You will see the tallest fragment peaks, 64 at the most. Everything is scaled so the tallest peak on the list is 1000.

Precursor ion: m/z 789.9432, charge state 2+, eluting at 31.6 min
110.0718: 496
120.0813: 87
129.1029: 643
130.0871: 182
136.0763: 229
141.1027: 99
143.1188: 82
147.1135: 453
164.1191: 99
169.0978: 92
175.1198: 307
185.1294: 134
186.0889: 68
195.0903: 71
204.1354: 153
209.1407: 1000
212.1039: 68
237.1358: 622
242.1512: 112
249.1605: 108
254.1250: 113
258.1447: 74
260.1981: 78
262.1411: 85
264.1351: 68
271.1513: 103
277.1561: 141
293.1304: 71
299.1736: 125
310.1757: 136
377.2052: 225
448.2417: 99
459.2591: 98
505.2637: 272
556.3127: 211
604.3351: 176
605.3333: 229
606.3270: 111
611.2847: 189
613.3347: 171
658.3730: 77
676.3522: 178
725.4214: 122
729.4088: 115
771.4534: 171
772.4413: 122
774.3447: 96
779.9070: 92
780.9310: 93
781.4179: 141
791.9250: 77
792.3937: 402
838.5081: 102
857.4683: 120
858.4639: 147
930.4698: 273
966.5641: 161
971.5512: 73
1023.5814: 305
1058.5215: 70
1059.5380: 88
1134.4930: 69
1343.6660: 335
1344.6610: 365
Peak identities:
129.1029  y1-H2O
147.1135  y1
1023.5814  b9
556.3127  y6
130.0871  y1-NH3
613.3347  y7
966.5641  b8
204.1354  y2
299.1736  int(IQG)
725.4214  b6
254.1250  b2-NH3
271.1513  b2
838.5081  b7
459.2591  y5
Match: NRPIMIIQGPPGTGK
Chance of being right: 99%
Calculated mass: 1577.8712 Da
Mass error: +0.4 ppm
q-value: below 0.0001
Observed mass: 1577.872 Da
Order not fixed by the main ion series: N1-R2, P3-I6, P11-T13

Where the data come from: Proteins were subjected to digestion with trypsin. Fragmentation: HCD.